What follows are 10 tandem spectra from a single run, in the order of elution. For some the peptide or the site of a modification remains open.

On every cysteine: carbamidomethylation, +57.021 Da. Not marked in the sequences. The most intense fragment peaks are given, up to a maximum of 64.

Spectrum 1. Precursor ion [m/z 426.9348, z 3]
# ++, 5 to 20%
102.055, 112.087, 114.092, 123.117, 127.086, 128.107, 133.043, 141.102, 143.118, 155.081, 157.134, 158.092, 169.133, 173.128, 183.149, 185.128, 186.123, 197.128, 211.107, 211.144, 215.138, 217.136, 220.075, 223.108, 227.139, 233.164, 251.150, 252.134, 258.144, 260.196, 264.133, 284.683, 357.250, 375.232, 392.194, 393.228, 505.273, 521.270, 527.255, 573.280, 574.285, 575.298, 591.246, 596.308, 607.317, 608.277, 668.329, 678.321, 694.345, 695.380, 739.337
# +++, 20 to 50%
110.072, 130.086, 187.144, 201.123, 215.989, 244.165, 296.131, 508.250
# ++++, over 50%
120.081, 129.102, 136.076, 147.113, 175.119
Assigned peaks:
112.09: Imm-R-NH3
127.09: a2
129.10: y1-H2O
130.09: y1-NH3
147.11: y1
155.08: b2
260.20: y2
357.25: y3
596.31: b6
695.38: b7
Proposed sequence: [+26.0157]-AGIRDGVVKPLK (0.35) / another sequence or form (0.65)

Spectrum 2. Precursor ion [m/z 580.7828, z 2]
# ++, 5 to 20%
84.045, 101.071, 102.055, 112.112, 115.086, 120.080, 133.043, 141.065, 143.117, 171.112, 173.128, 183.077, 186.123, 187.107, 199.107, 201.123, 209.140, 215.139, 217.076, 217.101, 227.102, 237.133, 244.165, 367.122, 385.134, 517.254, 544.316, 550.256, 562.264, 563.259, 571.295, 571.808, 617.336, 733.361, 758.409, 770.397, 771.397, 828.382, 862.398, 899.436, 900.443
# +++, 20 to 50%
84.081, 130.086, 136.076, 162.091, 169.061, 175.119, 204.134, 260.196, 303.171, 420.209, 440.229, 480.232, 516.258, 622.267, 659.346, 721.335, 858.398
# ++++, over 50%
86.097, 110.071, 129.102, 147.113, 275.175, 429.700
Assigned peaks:
84.05: Imm-E-H2O
84.08: Imm-K-NH3
86.10: Imm-L/I
102.06: Imm-E
110.07: Imm-H
112.11: a1
129.10: y1-H2O
130.09: y1-NH3
136.08: Imm-Y
147.11: y1
186.12: y2-H2O
187.11: y2-NH3
204.13: y2
209.14: internal HV-CO
237.13: internal HV
275.18: a2
303.17: b2
420.21: y4
429.70: y8(2+)
440.23: b3
622.27: y6
721.34: y7
828.38: b7
858.40: y8
Proposed sequence: [+26.0157]-LYHVSDSEGK (0.90)
Precursor mass error: +0.1 ppm; Protein's organism: Mus musculus

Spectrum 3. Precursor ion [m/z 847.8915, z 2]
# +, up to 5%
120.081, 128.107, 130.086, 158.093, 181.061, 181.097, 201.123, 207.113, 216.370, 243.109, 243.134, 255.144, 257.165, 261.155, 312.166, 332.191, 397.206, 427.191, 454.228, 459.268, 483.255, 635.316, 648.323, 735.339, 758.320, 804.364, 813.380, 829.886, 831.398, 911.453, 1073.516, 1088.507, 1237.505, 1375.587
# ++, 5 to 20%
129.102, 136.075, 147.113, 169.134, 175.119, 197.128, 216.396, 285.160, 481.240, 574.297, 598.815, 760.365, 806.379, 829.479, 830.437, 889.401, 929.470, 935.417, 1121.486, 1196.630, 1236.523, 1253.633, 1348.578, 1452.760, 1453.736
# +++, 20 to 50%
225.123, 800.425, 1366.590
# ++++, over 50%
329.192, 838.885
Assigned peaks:
120.08: Imm-F
128.11: a1
136.08: Imm-Y
158.09: y1-NH3
175.12: y1
255.14: y2-NH3
285.16: b2-H2O
312.17: y3-NH3
329.19: y3
427.19: y4-NH3
459.27: b3
574.30: b4
735.34: y7
760.37: b6
806.38: y8
838.89: parent-H2O(2+)
889.40: b7
935.42: y9
1088.51: b10
1121.49: y11
1236.52: y12
1348.58: b12-H2O
1366.59: b12
1375.59: y13-NH3
Proposed sequence: [+42.0106]-IFRDGEEAGAYDGPR (0.80) / another sequence or form (0.20)

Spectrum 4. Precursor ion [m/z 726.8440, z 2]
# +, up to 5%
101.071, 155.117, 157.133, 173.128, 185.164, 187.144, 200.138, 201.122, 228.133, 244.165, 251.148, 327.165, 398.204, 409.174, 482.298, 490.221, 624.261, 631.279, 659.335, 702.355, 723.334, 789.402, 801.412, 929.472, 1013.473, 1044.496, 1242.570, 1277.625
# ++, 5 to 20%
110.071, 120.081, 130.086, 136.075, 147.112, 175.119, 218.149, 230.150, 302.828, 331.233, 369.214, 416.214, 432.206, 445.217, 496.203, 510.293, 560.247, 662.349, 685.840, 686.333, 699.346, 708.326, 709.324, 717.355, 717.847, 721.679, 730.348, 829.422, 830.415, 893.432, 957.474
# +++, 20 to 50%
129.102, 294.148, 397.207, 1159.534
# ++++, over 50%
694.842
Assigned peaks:
101.07: Imm-Q
120.08: Imm-F
129.10: y1-H2O
130.09: y1-NH3
147.11: y1
230.15: y2-CH4SO
294.15: y2
409.17: y3
432.21: y4-CH4SO
445.22: b3
496.20: y4
560.25: b4
624.26: y5
631.28: b5
659.34: y6-CH4SO
694.84: parent-CH4SO(2+)
702.36: a6
723.33: y6
730.35: b6
829.42: b7
893.43: y8
957.47: b8
1044.50: b9
1159.53: b10
1242.57: b11-CH4SO
Proposed sequence: [+26.0157]-RFDDAVVQSDM[+15.9949]K (0.80) / another sequence or form (0.20)

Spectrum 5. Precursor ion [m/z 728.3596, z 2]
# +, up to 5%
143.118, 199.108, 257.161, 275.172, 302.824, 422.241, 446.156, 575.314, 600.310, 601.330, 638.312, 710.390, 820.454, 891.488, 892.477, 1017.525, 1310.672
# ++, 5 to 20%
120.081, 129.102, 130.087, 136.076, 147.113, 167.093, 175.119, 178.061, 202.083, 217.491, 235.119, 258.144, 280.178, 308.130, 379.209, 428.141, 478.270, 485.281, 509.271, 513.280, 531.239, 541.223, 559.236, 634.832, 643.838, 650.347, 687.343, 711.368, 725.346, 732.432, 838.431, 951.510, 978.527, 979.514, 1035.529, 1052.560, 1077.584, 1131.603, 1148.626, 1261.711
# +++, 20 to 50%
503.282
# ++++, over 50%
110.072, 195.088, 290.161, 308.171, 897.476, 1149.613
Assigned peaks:
175.12: y1
428.14: b4-H2O
446.16: b4
513.28: y5
531.24: a5
541.22: b5-H2O
559.24: b5
600.31: y6
687.34: y7
897.48: y9
Proposed sequence: EDSNLPLSSPSPGR (0.90)
Precursor mass error: +3.1 ppm; Protein's organism: Mus musculus

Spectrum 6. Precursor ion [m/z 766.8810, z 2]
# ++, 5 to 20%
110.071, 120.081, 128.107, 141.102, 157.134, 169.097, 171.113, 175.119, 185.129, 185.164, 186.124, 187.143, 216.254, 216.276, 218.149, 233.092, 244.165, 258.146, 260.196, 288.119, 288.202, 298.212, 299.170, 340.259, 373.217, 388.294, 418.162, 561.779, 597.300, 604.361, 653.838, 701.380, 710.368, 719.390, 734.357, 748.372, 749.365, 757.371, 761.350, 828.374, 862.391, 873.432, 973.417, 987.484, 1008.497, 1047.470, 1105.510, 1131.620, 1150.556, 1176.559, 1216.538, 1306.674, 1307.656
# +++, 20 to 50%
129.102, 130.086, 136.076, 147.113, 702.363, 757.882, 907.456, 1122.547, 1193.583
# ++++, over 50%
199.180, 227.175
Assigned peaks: nothing assigned
Proposed sequence: no reliable match

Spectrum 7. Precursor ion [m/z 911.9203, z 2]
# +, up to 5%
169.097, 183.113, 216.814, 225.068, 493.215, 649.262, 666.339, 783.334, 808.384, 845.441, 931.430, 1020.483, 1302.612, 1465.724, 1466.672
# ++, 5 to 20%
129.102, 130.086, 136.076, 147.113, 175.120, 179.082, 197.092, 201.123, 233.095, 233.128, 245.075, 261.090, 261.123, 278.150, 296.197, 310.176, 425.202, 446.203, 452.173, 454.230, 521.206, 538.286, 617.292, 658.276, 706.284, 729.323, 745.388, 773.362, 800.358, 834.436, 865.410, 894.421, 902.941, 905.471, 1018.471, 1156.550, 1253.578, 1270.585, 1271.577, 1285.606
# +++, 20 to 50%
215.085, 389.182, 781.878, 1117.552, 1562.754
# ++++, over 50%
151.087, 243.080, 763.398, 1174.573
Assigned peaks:
129.10: y1-H2O
130.09: y1-NH3
136.08: Imm-Y
147.11: y1
169.10: internal AP
197.09: b2-CH4SO
233.10: a2
233.13: internal PY-CO
243.08: b2-H2O
261.09: b2
261.12: internal PY
310.18: y2
389.18: internal PYQ
425.20: y3
446.20: internal PYQG
454.23: internal PGALD
493.22: a4
521.21: b4
538.29: y4
617.29: internal PGALDY
649.26: b5
666.34: y6
706.28: b6
745.39: y7-H2O
763.40: y7
773.36: y15-NH3(2+)
781.88: y15(2+)
808.38: y16-H2O(2+)
834.44: y8
905.47: y9
1117.55: y11
1156.55: y12-H2O
1174.57: y12
1285.61: y13-NH3
1562.75: y15
Proposed sequence: [+42.0106]-M[+15.9949]APYQGPDAAPGALDYK (0.80) / another sequence or form (0.20)

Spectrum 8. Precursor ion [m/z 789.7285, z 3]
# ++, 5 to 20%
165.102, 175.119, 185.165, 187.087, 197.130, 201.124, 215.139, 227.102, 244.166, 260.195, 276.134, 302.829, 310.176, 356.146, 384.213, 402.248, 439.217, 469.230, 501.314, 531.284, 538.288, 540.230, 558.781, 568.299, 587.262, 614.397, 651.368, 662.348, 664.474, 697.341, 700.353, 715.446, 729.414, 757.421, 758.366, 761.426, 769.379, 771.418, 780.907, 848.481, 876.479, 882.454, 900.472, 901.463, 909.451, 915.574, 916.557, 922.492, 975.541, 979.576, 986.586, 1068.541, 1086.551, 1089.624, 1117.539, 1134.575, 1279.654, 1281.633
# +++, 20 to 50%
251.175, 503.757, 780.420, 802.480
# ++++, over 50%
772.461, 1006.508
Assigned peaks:
310.18: y2
356.15: internal PEE
439.22: y3
469.23: internal PEEL
503.76: y8(2+)
538.29: y4
558.78: y9-H2O(2+)
568.30: internal PEELV
587.26: b5
651.37: y5
697.34: internal PEELVE
700.35: b6
769.38: b7-H2O
780.42: y6
882.45: b8-H2O
900.47: b8
909.45: y7
1006.51: y8
1068.54: b9-H2O
1086.55: b9
1117.54: y9-NH3
1134.58: y9
1281.63: y10
Proposed sequence: [+42.0106]-SAEKEISLWFQPEELVEYK (0.75) / another sequence or form (0.25)

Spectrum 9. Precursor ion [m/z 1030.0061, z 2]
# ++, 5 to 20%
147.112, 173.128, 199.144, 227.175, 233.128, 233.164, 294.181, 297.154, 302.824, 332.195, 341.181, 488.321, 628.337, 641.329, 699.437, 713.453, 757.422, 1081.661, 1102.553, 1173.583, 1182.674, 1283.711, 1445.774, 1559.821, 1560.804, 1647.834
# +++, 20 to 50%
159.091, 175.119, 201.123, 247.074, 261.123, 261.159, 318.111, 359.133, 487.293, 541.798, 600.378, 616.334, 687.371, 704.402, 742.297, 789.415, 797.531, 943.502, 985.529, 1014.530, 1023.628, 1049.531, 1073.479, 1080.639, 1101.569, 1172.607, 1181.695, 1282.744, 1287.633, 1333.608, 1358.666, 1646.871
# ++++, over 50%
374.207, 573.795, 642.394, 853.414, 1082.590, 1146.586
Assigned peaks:
159.09: Imm-W
175.12: y1
201.12: a2
359.13: internal WGD
642.39: y6
757.42: y7
943.50: y8
1014.53: y9
1101.57: y10
1172.61: y11
1287.63: y12
1358.67: y13
Proposed sequence: EVWGDIADASAWDPVASIR picked at isotope +1 (0.99)
Protein's organism: Mus musculus

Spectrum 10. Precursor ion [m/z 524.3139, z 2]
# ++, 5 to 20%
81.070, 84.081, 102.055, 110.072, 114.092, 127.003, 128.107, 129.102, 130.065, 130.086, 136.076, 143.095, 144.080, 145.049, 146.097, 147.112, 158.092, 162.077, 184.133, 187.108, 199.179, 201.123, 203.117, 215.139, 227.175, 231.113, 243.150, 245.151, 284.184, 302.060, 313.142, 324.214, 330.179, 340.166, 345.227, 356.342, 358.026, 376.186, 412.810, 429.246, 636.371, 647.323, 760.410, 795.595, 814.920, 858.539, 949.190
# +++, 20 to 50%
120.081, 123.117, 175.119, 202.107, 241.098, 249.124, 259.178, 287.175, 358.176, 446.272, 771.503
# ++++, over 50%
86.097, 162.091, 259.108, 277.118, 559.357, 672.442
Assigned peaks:
86.10: Imm-L/I
120.08: Imm-F
158.09: y1-NH3
162.09: a1
175.12: y1
187.11: internal SV
199.18: internal LI-CO
215.14: internal IT
227.18: internal LI
249.12: a2
259.11: b2-H2O
277.12: b2
345.23: y3
358.18: b3-H2O
376.19: b3
429.25: y4-NH3
446.27: y4
559.36: y5
672.44: y6
771.50: y7
858.54: y8
Proposed sequence: [+42.0106]-FSVLITGLR (0.85) / another sequence or form (0.15)
Precursor mass error: +0.8 ppm; Protein's organism: Mus musculus

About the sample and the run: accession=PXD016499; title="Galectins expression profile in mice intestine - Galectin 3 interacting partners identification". In terms of species, the sample is from Mus musculus. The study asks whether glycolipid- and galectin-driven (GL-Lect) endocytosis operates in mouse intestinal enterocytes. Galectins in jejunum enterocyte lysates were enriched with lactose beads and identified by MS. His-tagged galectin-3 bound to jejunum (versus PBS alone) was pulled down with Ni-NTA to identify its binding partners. The sample: strain: C57BL/6; material: jejunum enterocytes. Proteolysis: trypsin. Method used for fragmentation: HCD.